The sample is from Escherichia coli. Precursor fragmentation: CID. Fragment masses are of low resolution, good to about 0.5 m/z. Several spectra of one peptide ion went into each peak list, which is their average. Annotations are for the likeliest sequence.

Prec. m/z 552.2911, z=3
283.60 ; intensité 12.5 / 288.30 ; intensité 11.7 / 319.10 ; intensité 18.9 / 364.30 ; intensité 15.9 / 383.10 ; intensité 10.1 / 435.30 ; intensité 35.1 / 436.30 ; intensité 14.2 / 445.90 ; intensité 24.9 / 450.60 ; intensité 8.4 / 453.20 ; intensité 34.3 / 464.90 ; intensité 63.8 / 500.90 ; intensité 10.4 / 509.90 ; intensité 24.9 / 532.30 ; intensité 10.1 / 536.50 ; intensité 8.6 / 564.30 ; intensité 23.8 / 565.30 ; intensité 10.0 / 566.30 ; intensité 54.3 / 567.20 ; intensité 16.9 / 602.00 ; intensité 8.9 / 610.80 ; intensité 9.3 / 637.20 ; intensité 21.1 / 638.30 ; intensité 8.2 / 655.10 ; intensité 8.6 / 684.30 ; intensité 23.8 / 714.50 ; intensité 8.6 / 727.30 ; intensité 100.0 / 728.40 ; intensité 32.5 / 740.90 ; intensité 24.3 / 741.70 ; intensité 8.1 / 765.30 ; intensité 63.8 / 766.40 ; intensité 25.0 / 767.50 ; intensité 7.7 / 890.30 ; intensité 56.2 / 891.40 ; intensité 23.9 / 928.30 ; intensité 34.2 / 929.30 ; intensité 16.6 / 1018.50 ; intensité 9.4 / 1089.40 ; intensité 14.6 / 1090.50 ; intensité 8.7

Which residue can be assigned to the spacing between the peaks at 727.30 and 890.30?
They sit 163.00 apart, and that matches tyrosine (Y) (residue mass 163.06).

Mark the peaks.
288.30 (y2); 319.10 (b7^2); 364.30 (y5^2); 383.10 (b8^2); 435.30 (y3); 436.30 (y3 iso1); 445.90 (y6^2); 453.20 (b5); 464.90 (b9^2); 500.90 (y7-H2O^2); 509.90 (y7^2); 564.30 (y4); 565.30 (y4 iso1); 566.30 (b6); 567.20 (b6 iso1); 602.00 (y9^2 or b11-H2O^2); 610.80 (b11^2); 637.20 (b7); 638.30 (b7 iso1); 684.30 (b12^2); 727.30 (y5); 728.40 (y5 iso1); 740.90 (b13^2); 765.30 (b8); 766.40 (b8 iso1); 890.30 (y6); 891.40 (y6 iso1); 928.30 (b9); 929.30 (b9 iso1); 1018.50 (y7); 1089.40 (y8); 1090.50 (y8 iso1)

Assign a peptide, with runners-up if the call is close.
PAGQVIAQYYEFLR
Estimated probability: 99%

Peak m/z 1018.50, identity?
The annotation at m/z 1018.50 is y7, which stands for the last 7 residues (QYYEFLR), charge 1+.

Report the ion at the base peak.
The peak at m/z 727.30 comes from y5, that is, the last 5 residues (YEFLR), charge 1+.

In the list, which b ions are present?
b5, b6, b7, b8, b9, b11, b12 and b13.